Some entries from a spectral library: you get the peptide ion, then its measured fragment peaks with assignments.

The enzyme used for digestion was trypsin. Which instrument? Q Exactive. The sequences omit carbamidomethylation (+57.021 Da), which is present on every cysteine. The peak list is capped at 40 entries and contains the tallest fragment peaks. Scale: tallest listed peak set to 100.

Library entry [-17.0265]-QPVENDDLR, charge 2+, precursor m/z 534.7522
102.055/13.9 <immonium E>
110.071/19.0
112.087/4.7 <immonium R-NH3>
120.081/16.2
129.102/17.3
130.086/11.5
136.075/17.3
147.112/13.0
158.092/9.7 <y1-NH3>
173.128/4.4
175.119/40.9 <y1>
181.096/47.5 <a2>
187.143/8.7
201.122/11.0 <int(VE-CO)>
209.092/49.9 <b2>
217.135/6.6
225.042/5.5
229.117/11.2 <int(VE)>
239.091/5.2
239.113/9.5
263.137/5.1
271.174/4.8 <y2-NH3>
280.165/6.7 <a3>
288.202/100.0 <y2>
403.229/12.9 <y3>
442.482/5.4
442.534/4.3
518.256/8.8 <y4>
619.346/4.5
632.301/28.3 <y5>
633.293/4.0
743.327/23.3 <y6-H2O>
761.339/31.5 <y6>
795.388/6.7
796.401/8.7
824.399/5.5
860.399/6.0
922.431/12.2
1050.524/9.9
1084.564/3.8
ID confidence: secure, 99%

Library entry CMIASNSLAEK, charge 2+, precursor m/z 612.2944
101.072/5.5
111.258/5.2
120.081/9.9
129.102/12.6 <y1-H2O>
133.043/19.6 <a1>
147.113/7.1 <y1>
150.377/5.4
175.119/6.1
199.054/9.8
201.125/6.1
204.018/7.6
216.080/100.0
235.108/11.3
258.145/7.0 <y2-H2O>
264.084/42.2 <a2>
267.560/5.6
276.156/9.3 <y2>
285.010/5.9
292.078/19.8 <b2>
321.105/6.4
347.194/12.3 <y3>
355.069/17.9
428.135/8.1
548.519/7.9
673.363/12.5
819.425/13.8 <y8>
932.511/10.4 <y9>
ID confidence: secure, 99%

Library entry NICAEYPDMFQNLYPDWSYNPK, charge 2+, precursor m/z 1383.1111
200.139/10.9 <a2>
204.080/5.3 <int(CA-CO)>
213.087/2.8 <int(PD)>
228.134/9.1 <b2>
232.075/10.8 <int(CA)>
244.166/9.8 <y2>
344.128/6.1 <int(PDM)>
358.209/8.4 <y3>
361.118/23.3 <int(CAE)>
368.193/6.0
385.688/3.4
388.164/12.5 <b3>
459.203/7.1 <b4>
468.188/2.9
486.199/4.5 <int(PDWS)>
524.182/3.7 <int(CAEY)>
571.218/2.8 <b5-NH3>
588.246/9.4 <b5>
608.306/12.8 <y5>
716.266/3.8
733.298/7.3 <b6-H2O>
734.284/3.6 <b6-NH3>
746.278/5.7
751.308/3.9 <b6>
763.305/11.3 <int(PDWSYN)>
794.384/27.6 <y6>
846.380/10.8
989.440/3.3 <y8-NH3>
992.403/2.9
1006.464/100.0 <y8>
1009.445/4.0
1169.527/31.0 <y9>
1282.606/3.7 <y10>
1396.644/7.5 <y11>
1525.712/2.7
1542.873/17.4
2013.882/12.4
2128.851/3.0
2420.169/3.0
2527.785/2.9
ID confidence: secure, 99%

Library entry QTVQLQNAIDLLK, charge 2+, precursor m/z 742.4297
129.102/20.6 <y1-H2O>
130.086/21.4 <y1-NH3>
136.076/24.4
140.071/18.3
147.113/37.3 <y1>
184.108/17.1
185.092/27.4
212.103/41.3 <b2-H2O>
228.134/36.4 <int(VQ)>
260.197/26.1 <y2>
266.150/19.6
294.145/36.9
311.172/36.2 <b3-H2O>
312.156/19.0 <b3-NH3>
329.182/35.3 <b3>
373.281/37.1 <y3>
403.229/15.1
439.231/26.8 <b4-H2O>
440.213/32.0 <b4-NH3>
459.220/36.4
488.308/58.7 <y4>
525.230/20.4
538.263/28.5
542.256/14.9
601.393/30.4 <y5>
655.342/20.8
672.432/32.3 <y6>
680.373/14.8 <b6-H2O>
786.474/64.3 <y7>
865.452/38.3 <b8-H2O>
896.524/14.8 <y8-H2O>
897.509/60.5 <y8-NH3>
914.534/51.8 <y8>
1027.617/100.0 <y9>
1093.564/58.5 <b10-H2O>
1137.665/22.7 <y10-H2O>
1138.651/51.6 <y10-NH3>
1155.677/46.3 <y10>
1254.742/45.7 <y11>
1465.843/34.0
ID confidence: secure, 99%